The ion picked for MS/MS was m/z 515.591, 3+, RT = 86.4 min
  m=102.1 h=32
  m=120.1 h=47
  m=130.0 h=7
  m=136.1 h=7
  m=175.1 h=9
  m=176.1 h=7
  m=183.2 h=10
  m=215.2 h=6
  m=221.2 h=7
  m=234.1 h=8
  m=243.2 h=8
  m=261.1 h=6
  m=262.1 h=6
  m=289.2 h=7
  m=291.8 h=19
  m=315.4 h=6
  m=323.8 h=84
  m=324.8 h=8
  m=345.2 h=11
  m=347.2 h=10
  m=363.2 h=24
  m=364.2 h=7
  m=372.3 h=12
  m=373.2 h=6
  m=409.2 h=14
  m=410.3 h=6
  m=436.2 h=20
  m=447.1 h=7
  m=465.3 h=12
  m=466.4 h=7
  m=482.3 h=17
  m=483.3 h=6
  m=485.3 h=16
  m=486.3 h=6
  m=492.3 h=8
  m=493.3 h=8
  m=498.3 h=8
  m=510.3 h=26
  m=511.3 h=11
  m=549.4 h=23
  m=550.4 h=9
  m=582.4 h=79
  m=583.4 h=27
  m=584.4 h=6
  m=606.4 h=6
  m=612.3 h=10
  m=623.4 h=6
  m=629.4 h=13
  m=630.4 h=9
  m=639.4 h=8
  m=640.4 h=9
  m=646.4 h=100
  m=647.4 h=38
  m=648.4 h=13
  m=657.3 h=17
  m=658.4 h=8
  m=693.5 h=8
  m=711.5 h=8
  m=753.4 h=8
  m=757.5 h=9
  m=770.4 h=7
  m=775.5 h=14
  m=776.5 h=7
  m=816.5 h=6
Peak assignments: 175.1 y1, 289.2 y2, 436.2 y3, 549.4 y4, 646.4 y5, 323.8 y5^2, 775.5 y6, 363.2 b3, 510.3 b4, 657.3 b5, 770.4 b6, 757.5 y6-18, 345.2 b3-18, 492.3 b4-18, 493.3 b4-17, 639.4 b5-18, 221.2 a2, 482.3 a4, 120.1 imm F, 364.2 b3 M+1, 511.3 b4 M+1, 550.4 y4 M+1, 647.4 y5 M+1, 658.4 b5 M+1, 776.5 y6 M+1
Best candidate: FTNFFLEPLM[Oxidation]NR
Confidence: 99%
Competing matches: none
Mods: oxidation on M10
Chemical formula: C72H105N17O19S
Theoretical neutral mass: 1543.7493 Da
Share of listed intensity explained: 54%
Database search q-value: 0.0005

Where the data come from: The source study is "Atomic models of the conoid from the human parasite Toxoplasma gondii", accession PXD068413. Sampled organism(s): Toxoplasma gondii. Proteolytic enzyme: trypsin. Spectra were acquired on Orbitrap Eclipse. MS2 resolution: low (0.5 m/z tolerance).